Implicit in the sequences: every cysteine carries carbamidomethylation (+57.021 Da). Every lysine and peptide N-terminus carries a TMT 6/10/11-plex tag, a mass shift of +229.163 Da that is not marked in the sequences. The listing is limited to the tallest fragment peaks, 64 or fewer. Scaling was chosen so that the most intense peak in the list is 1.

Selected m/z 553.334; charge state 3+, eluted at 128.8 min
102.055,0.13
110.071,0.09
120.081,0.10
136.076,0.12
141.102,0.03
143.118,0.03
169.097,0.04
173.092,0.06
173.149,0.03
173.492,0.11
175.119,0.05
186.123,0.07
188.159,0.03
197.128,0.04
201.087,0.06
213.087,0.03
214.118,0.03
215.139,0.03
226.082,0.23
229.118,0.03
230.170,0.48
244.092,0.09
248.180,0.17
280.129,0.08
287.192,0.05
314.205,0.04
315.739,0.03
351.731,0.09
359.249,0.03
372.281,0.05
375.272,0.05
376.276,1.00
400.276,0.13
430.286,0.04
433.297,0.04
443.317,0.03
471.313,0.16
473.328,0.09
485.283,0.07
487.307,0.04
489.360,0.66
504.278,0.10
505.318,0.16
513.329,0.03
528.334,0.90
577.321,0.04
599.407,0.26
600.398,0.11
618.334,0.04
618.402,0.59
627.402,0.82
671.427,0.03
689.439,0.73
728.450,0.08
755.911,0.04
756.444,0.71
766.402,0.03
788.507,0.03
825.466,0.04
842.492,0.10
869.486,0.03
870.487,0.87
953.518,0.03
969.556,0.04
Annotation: 102.055: E immonium, 173.092: AE-CO internal, 186.123: NV-CO internal, 201.087: AE internal, 214.118: NV internal, 226.082: EN-H2O internal, 229.118: VE internal, 230.170: intact tag, 244.092: EN internal, 287.192: b(1), 359.249: y(1)-NH3, 372.281: a(2), 376.276: y(1), 400.276: b(2), 443.317: a(3), 471.313: b(3), 489.360: y(2), 528.334: b(4), 599.407: a(5), 618.402: y(3), 627.402: b(5), 671.427: y(4)-H2O, 689.439: y(4), 728.450: a(6), 756.444: b(6), 788.507: y(5), 842.492: a(7), 870.487: b(7), 969.556: b(8)
Likeliest peptide: GLAGVENVAELK
ID confidence: confident, 99%
Chemical formula: C68[13C]8H130N16[15N]2O22
Calculated mass: 1656.9816 Da

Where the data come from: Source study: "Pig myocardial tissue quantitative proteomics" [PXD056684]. The material is from Sus scrofa domesticus. Sample details: strain: Large White; material: myocardial tissue. Digestion was done with trypsin. Run on Orbitrap Fusion, fragmented with HCD.